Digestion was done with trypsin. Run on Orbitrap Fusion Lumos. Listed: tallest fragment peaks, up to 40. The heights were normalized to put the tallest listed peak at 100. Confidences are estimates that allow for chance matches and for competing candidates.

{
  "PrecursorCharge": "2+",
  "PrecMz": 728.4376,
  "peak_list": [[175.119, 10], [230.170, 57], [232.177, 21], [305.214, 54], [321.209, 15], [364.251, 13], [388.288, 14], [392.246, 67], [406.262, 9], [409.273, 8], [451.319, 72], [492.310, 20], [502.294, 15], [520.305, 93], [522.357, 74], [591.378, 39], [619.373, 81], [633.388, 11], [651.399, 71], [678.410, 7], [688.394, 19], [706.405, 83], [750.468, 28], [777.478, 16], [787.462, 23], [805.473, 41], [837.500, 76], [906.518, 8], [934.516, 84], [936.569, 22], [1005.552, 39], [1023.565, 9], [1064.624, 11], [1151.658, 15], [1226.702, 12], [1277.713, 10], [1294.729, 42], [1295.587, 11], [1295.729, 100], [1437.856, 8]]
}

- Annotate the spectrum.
  y(1) 451.319; y(2) 522.357; y(3) 651.399; y(4) 750.468; y(5) 837.500; y(6) 936.569; y(7) 1064.624; b(1) 392.246; b(2) 520.305; b(3) 619.373; b(4) 706.405; b(5) 805.473; b(6) 934.516; b(7) 1005.552; y(3)-H2O 633.388; b(2)-H2O 502.294; b(4)-H2O 688.394; b(5)-H2O 787.462; a(1) 364.251; a(2) 492.310; a(3) 591.378; a(4) 678.410; a(5) 777.478; a(6) 906.518; intact tag 305.214

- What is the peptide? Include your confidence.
  [+304.2071]-SQVSVEAK[+304.2071]
ID confidence: 99%
Competing matches: none

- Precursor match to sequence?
  Error in ppm: +1.1 (calculated m/z 728.4368).

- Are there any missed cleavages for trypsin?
  None present.

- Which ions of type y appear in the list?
  y1, y2, y3, y4, y5, y6 and y7.

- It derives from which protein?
  Tenascin XB (Tnxb, A0A5F8MPH8), residues 1978 to 1985; number of other genes with the same peptide: 1.